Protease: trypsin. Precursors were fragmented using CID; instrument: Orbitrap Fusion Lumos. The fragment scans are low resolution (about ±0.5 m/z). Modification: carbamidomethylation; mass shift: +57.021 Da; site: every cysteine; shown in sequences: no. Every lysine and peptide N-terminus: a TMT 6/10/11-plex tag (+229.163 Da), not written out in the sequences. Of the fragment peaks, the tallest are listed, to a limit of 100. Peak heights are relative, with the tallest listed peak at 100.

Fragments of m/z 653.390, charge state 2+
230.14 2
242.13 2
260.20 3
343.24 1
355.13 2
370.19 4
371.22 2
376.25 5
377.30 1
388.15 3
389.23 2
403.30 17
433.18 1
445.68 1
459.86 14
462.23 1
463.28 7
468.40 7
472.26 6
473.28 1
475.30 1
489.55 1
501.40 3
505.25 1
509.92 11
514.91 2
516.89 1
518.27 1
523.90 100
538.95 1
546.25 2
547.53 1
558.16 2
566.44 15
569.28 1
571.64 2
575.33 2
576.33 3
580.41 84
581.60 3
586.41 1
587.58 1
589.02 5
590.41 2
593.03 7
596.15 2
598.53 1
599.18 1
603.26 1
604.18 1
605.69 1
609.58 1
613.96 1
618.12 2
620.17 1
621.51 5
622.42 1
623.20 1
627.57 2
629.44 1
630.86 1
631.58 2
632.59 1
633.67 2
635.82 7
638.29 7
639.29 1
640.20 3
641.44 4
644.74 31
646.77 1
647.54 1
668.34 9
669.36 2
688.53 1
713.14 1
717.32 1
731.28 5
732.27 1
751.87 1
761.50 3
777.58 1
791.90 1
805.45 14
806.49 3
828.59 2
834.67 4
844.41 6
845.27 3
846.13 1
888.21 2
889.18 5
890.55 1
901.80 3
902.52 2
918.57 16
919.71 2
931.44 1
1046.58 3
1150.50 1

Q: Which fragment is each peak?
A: y2 +LQ 260.20, y3 +Q 388.15, y4 +L 501.40, y5 +H 638.29, b2 +LE 472.26, b4 +PV 668.34, b5 +H 805.45, b5++ 403.30, b6 +L 918.57, b6++ 459.86, b7 +Q 1046.58, b7++ 523.90, b8++ +L 580.41, y3-H2O 370.19, p-H2O++ 644.74, b2 isotope 473.28, y5 isotope 639.29, b4 isotope 669.36, b5 isotope 806.49, b6 isotope 919.71

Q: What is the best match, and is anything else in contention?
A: LEPVHLQLQ
Probability correct: 99%